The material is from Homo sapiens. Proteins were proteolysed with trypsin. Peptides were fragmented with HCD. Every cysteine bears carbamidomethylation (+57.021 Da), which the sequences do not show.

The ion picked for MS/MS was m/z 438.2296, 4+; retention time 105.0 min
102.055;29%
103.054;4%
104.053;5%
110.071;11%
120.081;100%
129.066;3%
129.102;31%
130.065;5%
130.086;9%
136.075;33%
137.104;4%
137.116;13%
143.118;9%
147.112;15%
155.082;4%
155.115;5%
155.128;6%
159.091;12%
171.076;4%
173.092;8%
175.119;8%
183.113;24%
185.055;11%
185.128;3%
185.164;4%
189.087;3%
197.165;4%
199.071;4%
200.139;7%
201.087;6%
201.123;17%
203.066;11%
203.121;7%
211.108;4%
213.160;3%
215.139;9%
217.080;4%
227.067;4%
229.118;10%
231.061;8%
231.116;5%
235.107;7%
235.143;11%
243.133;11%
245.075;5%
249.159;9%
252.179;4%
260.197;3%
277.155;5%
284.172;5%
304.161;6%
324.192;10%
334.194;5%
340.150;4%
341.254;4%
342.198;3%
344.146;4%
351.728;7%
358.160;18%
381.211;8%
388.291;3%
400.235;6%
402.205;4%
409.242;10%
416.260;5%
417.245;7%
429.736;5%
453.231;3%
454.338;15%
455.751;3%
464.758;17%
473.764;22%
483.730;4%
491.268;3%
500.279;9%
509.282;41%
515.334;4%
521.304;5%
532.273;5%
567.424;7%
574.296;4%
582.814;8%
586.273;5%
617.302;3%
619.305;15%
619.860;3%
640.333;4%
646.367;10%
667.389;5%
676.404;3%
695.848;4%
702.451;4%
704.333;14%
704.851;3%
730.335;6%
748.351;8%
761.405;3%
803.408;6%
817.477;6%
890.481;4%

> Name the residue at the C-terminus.
K, that is, lysine.

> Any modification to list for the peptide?
No.

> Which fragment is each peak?
147.112 (y1), 260.197 (y2), 388.291 (y3), 702.451 (y6), 351.728 (y6(2+)), 817.477 (y7), 409.242 (y7(2+)), 473.764 (y8(2+)), 509.282 (y9(2+)), 582.814 (y10(2+)), 640.333 (y11(2+)), 704.851 (y12(2+)), 229.118 (b2), 342.198 (b3), 586.273 (b5), 129.102 (y1-H2O), 130.086 (y1-NH3), 400.235 (y7-H2O(2+)), 464.758 (y8-H2O(2+)), 500.279 (y9-H2O(2+)), 574.296 (y10-NH3(2+)), 695.848 (y12-H2O(2+)), 211.108 (b2-H2O), 324.192 (b3-H2O), 453.231 (b4-H2O), 102.055 (a1), 201.123 (a2), 173.092 (AE-CO internal), 185.164 (VL-CO internal), 201.087 (AE internal), 213.160 (VL internal), 215.139 (LE-CO internal), 217.080 (ED-CO internal), 227.067 (ED-H2O internal), 243.133 (LE internal), 245.075 (ED internal), 340.150 (LED-H2O internal), 358.160 (LED internal), 120.081 (immonium F)

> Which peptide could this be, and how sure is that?
EVLEDFAEDGEKKIK - very strong

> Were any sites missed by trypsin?
The missed-cleavage count is 2, with no cut after K12 and K13.

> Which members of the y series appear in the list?
y1, y2, y3, y6, y7, y8, y9, y10, y11 and y12.